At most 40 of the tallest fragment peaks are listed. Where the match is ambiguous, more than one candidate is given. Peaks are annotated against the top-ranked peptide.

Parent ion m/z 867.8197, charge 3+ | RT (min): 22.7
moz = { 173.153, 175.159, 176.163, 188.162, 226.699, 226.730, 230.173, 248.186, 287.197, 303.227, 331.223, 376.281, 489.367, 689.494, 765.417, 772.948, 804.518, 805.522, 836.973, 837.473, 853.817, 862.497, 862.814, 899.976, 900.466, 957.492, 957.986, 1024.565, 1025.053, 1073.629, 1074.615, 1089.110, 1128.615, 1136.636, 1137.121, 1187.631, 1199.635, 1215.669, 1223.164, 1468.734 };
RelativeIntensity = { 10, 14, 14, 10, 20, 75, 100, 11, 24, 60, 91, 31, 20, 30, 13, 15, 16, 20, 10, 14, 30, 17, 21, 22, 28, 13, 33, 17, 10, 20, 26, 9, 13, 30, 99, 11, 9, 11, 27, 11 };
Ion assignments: 230.173 tag ion | 303.227 a_1 | 331.223 b_1 | 376.281 y_1 | 489.367 y_2 | 689.494 y_4 | 804.518 y_5 | 1073.629 y_8 | 1074.615 y_8 isotope
Hits:
1) (tmt)-TPQC(cam)TIQGSIGRPGDDTVLK(tmt), fairly confident, 90%
Modifications: a TMT 6/10/11-plex tag on the N-terminus, carbamidomethylation on C4 and a TMT 6/10/11-plex tag on K20; Elemental formula: C105[13C]8H191N29[15N]2O36S; Calculated mass: 2600.3998 Da; Mass error: +14.4 ppm; Matched intensity: 37%; Bond coverage: 6 of 19; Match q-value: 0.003; Order not fixed by the main ion series: P2-R12, P13-D15, T17-V18

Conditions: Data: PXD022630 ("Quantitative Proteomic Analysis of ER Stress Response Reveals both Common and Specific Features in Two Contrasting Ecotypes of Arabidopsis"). The sample comes from Arabidopsis thaliana. enzyme=trypsin. Run on Q Exactive, fragmented with HCD.